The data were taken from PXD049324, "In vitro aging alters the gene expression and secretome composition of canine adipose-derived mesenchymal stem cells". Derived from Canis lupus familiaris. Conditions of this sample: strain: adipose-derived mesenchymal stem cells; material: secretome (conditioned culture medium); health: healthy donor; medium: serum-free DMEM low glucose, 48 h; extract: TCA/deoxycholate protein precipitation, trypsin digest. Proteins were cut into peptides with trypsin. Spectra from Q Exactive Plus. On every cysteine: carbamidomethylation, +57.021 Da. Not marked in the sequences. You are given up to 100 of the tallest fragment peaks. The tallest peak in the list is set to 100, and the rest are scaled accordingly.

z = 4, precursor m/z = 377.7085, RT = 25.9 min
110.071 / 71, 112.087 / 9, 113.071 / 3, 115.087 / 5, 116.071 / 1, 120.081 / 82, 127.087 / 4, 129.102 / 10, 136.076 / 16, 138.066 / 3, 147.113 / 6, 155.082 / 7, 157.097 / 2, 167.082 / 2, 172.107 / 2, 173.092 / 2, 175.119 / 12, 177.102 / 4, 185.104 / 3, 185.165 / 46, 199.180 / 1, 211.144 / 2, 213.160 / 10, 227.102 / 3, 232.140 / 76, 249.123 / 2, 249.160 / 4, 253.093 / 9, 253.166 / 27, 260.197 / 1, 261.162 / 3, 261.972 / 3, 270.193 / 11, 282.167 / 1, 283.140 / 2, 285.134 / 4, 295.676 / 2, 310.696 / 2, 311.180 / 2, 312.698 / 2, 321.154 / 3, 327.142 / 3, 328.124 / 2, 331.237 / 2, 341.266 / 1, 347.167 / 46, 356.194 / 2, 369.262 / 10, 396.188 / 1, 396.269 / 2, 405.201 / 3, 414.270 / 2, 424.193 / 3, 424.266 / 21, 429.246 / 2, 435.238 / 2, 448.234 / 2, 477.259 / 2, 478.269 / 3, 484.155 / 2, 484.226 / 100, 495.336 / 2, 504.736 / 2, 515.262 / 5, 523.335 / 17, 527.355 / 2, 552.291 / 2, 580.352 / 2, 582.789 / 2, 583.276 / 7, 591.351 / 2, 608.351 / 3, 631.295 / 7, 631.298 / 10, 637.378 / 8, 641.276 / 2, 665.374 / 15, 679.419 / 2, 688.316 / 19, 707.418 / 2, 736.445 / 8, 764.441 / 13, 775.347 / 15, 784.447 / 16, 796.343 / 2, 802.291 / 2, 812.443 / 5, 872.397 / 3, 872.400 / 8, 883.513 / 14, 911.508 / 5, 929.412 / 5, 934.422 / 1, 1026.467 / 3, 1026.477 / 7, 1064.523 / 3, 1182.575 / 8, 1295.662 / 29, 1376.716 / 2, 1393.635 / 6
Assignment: IVIRPGPSGFHDGR (prob. 99%)
Mods: none
Precursor mass error: -0.4 ppm
Bonds covered: 11 of 13
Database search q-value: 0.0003
Matched peaks:
| m/z | ion |
|---|---|
| 110.07 | imm(H) |
| 112.09 | imm(R-17) |
| 120.08 | imm(F) |
| 127.09 | internal-PG-28 |
| 155.08 | internal-PG |
| 175.12 | y1 |
| 185.17 | a2 |
| 213.16 | b2 |
| 232.14 | y2 |
| 253.09 | internal-HD |
| 270.19 | internal-IR |
| 285.13 | internal-FH |
| 311.18 | internal-RPG |
| 347.17 | y3 |
| 369.26 | internal-VIR |
| 396.19 | internal-PGPSG |
| 424.27 | internal-IRPG |
| 484.23 | y4 |
| 504.74 | y10-18^2 |
| 582.79 | y11-18^2 |
| 583.28 | y11-17^2 |
| 631.30 | y5 |
| 688.32 | y6 |
| 775.35 | y7 |
| 872.40 | y8 |
| 1026.48 | y10 |
| 1182.58 | y11 |
| 1295.66 | y12 |
| 1376.72 | y13-18 |